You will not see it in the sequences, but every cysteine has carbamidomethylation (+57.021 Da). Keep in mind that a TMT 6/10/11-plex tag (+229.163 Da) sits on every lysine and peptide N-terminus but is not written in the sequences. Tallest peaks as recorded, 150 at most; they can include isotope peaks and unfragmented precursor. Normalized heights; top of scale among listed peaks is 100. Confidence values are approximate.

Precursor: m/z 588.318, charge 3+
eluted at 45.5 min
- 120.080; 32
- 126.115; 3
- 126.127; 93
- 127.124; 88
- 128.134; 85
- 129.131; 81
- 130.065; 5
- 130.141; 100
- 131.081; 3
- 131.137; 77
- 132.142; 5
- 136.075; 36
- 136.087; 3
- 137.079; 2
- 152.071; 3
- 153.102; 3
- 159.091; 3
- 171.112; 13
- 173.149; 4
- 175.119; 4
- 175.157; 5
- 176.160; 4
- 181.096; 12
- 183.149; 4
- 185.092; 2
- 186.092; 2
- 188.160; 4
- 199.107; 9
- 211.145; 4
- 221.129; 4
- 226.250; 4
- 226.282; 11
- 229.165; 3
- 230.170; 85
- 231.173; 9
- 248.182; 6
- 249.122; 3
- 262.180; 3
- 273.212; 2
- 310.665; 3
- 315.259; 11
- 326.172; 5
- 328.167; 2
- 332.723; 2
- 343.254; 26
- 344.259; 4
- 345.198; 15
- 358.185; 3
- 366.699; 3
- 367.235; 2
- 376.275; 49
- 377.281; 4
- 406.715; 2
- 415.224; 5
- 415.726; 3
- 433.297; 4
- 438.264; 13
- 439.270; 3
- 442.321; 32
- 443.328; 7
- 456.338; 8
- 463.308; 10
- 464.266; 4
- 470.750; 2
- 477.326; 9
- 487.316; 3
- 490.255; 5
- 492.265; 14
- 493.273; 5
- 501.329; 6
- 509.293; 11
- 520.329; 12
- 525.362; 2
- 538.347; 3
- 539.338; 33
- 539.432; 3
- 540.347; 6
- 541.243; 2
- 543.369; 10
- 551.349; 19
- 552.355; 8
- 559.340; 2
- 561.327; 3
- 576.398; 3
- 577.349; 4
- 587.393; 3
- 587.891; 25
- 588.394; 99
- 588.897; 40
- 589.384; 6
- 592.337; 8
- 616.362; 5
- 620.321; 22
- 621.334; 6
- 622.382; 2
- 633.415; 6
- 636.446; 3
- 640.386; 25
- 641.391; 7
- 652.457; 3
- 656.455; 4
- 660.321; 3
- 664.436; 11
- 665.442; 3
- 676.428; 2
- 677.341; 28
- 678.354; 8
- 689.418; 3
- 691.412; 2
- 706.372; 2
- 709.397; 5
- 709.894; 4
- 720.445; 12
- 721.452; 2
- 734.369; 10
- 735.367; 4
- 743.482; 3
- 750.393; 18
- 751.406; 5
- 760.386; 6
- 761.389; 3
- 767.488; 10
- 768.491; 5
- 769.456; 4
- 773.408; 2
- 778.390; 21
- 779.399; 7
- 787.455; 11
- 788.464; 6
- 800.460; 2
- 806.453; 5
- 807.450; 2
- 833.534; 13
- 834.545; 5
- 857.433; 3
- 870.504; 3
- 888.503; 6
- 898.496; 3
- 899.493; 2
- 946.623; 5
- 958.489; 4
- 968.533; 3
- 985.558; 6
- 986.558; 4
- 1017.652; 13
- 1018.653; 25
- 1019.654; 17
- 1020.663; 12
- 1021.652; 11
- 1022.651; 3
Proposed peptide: DFQGTPTFTYK
How sure: 0.99
Other candidates: -
Monoisotopic mass: 1761.9343 Da
Share of listed intensity explained: 56%
Cleavages seen: 10 of 10
Organism: Homo sapiens
Residues whose order the peaks leave open: none
Peak annotations:
| m/z | ion |
|---|---|
| 120.08 | immonium F |
| 126.12 | tag reporter |
| 126.13 | tag reporter |
| 127.12 | tag reporter |
| 128.13 | tag reporter |
| 129.13 | tag reporter |
| 130.14 | tag reporter |
| 131.14 | tag reporter |
| 132.14 | tag reporter+i |
| 136.08 | immonium Y |
| 137.08 | immonium Y+i |
| 230.17 | cleaved tag |
| 231.17 | cleaved tag+i |
| 345.20 | b1 |
| 376.28 | y1 |
| 377.28 | y1+i |
| 464.27 | a2 |
| 492.27 | b2 |
| 493.27 | b2+i |
| 539.34 | y2 |
| 592.34 | a3 |
| 620.32 | b3 |
| 622.38 | y3-H2O |
| 640.39 | y3 |
| 641.39 | y3+i |
| 660.32 | b4-NH3 |
| 677.34 | b4 |
| 750.39 | a5 |
| 760.39 | b5-H2O |
| 761.39 | b5-H2O+i |
| 778.39 | b5 |
| 779.40 | b5+i |
| 787.46 | y4 |
| 788.46 | y4+i |
| 857.43 | b6-H2O |
| 888.50 | y5 |
| 958.49 | b7-H2O |
| 968.53 | y6-NH3 |
| 985.56 | y6 |
| 986.56 | y6+i |

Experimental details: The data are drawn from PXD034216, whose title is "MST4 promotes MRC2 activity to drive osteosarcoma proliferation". Material from Homo sapiens was analysed. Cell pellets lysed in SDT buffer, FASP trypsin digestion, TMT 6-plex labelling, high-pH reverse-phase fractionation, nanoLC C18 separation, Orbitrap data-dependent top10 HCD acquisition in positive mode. Conditions of this sample: strain: SaOS-2; material: osteosarcoma cells; tmt mix: MST4 overexpression and empty vector control, three replicates each. The protease here was trypsin. Spectra from Orbitrap Fusion, fragmentation method HCD.